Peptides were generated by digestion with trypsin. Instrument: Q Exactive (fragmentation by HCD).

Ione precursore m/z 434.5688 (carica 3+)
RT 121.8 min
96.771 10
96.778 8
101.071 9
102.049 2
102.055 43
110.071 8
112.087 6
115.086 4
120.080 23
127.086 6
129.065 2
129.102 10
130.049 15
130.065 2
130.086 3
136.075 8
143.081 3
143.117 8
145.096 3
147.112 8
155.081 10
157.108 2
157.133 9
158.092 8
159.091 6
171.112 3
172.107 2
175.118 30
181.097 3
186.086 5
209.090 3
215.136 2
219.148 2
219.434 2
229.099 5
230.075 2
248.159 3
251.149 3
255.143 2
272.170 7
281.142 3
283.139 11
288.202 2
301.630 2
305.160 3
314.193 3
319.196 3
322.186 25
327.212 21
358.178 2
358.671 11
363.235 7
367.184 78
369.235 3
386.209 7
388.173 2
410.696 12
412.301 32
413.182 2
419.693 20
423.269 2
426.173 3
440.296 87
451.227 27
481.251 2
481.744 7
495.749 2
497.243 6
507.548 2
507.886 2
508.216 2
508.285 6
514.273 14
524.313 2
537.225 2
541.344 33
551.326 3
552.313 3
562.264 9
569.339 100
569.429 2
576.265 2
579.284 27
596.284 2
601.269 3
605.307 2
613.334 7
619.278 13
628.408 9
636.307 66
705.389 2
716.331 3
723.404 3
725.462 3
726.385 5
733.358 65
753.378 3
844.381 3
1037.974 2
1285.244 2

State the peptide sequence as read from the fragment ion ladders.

Precursor m/z 434.5688, charge 3+, neutral mass 1300.685 Da.

The y-ion series, read from the C-terminus, with a start of 19.018 (water plus a proton):
y1 175.118: +156.100 = R
y2 322.186: +147.068 = F
y3 451.227: +129.041 = E
y4 579.284: +128.057 = Q
y5 636.307: +57.023 = G
y6 733.358: +97.051 = P
End of the y ladder to MH+: 568.33 = a gap that this step does not resolve

b ladder, starting at 1.007 for a proton, read from the N-terminus:
b ion 327.212: +326.205 = a gap that this step does not resolve
b ion 440.296: +113.084 = L/I
b ion 569.339: +129.043 = E

Result: (326.205 Da)LEPGQEFR, incomplete where a mass is shown. L = Leu or Ile.

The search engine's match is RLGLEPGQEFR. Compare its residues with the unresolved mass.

RLG weighs 326.207, for the gap of 326.205.
Its calculated mass is 1300.689 Da, and the precursor gives 1300.685.

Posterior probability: 99%
Labelled peaks:
- 101.071: imm Q
- 102.055: imm E
- 112.087: imm R-NH3
- 120.080: imm F
- 127.086: b2-NH3++
- 143.117: internal LG-CO
- 155.081: internal PG
- 157.108: y1-H2O
- 158.092: y1-NH3
- 171.112: internal LG
- 175.118: y1
- 186.086: internal GQ
- 281.142: y4-H2O++
- 283.139: internal PGQ
- 305.160: y2-NH3
- 322.186: y2
- 327.212: b3
- 358.178: y6-H2O++
- 358.671: y6-NH3++
- 367.184: y6++
- 412.301: a4
- 423.269: b4-NH3
- 440.296: b4
- 451.227: y3
- 541.344: a5
- 551.326: b5-H2O
- 552.313: b5-NH3
- 562.264: y4-NH3
- 569.339: b5
- 579.284: y4
- 619.278: y5-NH3
- 636.307: y5
- 716.331: y6-NH3
- 733.358: y6